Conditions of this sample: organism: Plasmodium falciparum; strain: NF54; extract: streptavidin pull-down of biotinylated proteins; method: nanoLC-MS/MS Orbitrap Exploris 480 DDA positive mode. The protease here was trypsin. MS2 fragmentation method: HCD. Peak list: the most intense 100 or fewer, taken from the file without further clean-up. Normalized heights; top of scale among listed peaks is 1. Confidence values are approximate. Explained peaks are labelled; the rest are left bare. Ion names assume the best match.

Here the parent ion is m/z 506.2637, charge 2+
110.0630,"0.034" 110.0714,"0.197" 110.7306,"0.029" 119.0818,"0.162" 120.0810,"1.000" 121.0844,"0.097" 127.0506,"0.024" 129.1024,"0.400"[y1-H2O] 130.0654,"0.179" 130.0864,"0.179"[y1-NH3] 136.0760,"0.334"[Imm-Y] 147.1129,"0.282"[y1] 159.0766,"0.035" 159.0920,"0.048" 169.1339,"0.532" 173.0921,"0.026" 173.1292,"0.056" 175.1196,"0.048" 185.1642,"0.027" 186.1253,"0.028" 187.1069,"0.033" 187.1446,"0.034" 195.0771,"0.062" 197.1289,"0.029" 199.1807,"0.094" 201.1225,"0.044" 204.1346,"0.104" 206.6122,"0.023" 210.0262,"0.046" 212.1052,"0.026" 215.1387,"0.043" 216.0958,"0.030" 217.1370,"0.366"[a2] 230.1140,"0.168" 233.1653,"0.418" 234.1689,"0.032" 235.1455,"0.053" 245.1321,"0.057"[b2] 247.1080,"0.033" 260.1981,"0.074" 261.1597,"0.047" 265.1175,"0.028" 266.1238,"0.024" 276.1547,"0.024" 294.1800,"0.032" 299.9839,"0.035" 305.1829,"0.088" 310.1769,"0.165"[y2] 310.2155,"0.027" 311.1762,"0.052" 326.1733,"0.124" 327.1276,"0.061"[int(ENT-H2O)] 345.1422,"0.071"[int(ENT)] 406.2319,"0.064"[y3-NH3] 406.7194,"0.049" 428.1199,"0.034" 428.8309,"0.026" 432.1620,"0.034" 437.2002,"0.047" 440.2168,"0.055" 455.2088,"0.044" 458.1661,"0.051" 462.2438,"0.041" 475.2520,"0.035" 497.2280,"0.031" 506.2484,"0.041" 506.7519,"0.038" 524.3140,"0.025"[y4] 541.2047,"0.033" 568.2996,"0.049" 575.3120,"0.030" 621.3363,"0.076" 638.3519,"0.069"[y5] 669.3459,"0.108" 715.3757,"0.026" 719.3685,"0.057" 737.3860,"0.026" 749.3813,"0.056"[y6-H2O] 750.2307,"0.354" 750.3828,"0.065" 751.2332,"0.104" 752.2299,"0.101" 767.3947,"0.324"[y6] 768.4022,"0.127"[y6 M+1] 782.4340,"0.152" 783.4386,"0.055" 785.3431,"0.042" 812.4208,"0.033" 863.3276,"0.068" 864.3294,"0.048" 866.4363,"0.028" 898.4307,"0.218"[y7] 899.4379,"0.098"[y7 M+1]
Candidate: LMENTIYK
Confidence: confident, 99%
Next best: nothing close
Modifications: none
Elemental formula: C45H74N10O14S
Monoisotopic mass: 1010.5107 Da
Mass error: +2.2 ppm
Share of listed intensity explained: 31%
Backbone bonds with an ion: 6 of 7
Precursor neutral mass: 1010.513 Da
Order not shown by the fragments: T5-I6